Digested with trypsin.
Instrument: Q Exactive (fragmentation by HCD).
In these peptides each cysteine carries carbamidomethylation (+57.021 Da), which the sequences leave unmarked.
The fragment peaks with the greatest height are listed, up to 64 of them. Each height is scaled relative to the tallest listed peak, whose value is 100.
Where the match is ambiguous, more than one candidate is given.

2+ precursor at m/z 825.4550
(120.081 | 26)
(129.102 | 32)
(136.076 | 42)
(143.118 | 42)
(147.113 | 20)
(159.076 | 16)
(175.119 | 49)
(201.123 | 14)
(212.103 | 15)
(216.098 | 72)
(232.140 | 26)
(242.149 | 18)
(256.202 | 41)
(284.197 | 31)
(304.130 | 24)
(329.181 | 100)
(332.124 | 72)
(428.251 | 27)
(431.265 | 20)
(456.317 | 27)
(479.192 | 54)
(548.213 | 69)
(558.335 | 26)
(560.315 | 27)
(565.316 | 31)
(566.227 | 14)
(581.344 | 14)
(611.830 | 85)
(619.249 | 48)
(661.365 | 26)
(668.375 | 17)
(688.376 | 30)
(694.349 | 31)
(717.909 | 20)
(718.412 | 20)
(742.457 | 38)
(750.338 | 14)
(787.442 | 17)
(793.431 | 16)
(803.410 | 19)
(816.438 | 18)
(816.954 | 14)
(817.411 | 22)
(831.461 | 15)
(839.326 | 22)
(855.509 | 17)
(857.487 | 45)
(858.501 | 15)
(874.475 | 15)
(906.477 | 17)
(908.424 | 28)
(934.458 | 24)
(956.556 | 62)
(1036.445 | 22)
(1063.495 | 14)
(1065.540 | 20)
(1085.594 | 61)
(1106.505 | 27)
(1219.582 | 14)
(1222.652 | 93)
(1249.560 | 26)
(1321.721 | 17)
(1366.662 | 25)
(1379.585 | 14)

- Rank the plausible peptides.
  SQLVHEVDALGGVIGR, very high, 99%

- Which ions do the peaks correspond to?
  m/z 329.181: b3
m/z 1222.652: y12
m/z 611.830: y12²⁺
m/z 216.098: b2
m/z 956.556: y10
m/z 1085.594: y11
m/z 175.119: y1
m/z 857.487: y9
m/z 742.457: y8
m/z 694.349: b6
m/z 428.251: b4
m/z 232.140: y2
m/z 558.335: y6
m/z 661.365: y13²⁺
m/z 718.412: y14²⁺ 13C
m/z 717.909: y14²⁺
m/z 242.149: int. QL
m/z 1321.721: y13